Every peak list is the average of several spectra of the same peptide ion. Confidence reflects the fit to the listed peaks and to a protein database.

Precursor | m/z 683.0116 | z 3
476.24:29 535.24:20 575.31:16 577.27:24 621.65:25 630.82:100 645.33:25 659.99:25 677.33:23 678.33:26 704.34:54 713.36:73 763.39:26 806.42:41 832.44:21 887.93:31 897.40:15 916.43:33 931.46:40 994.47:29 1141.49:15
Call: ANSYSVHGSALGAKEVEATR
How sure: good
Mods: none; Explained intensity: 50%; Bonds covered: 8 of 19
What each peak is: 713.36 is y14 2+, 704.34 is y6, 806.42 is y16 2+, 931.46 is y18 2+, 887.93 is y17 2+, 476.24 is y4, 677.33 is prec-NH3 3+, 832.44 is y7, 535.24 is b11-H2O 2+, 575.31 is y5

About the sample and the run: The specimen is from Zea mays. Fragment ions were generated by CID.